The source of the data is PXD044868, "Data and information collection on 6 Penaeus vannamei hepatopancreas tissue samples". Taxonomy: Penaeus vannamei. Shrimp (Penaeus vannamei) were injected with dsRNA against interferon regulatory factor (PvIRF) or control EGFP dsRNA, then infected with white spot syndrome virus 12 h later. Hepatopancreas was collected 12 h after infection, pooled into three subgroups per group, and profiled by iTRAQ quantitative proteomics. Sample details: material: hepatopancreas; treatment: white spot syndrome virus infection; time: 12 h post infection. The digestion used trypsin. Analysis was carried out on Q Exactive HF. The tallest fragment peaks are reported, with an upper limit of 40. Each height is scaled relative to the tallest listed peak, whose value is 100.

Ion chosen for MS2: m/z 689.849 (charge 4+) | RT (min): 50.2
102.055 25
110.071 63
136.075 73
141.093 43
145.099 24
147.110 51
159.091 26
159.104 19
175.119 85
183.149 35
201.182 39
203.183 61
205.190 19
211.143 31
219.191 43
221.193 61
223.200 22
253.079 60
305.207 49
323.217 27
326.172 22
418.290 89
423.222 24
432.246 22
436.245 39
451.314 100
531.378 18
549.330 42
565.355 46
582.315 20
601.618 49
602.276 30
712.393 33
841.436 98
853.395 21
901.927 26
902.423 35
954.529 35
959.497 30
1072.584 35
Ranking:
1) (itraq8)-MLYELPPLDMGSC(cam)DQHNK(itraq8) 90%
Elemental formula: C105[13C]14H190N30[15N]2O36S3 | Monoisotopic mass: 2755.3593 Da | Bond coverage: 8 of 17 | Observed mass: 2755.367 Da
Matched peaks:
imm E: 102.055
imm H: 110.071
imm Y: 136.075
internal-PPLD: 423.222
b1: 436.245
y1: 451.314
b2: 549.330
y2: 565.355
y13^3: 601.618
b3: 712.393
b4: 841.436
y12^2: 853.395
y13^2: 901.927
y13^2 iso1: 902.423
b5: 954.529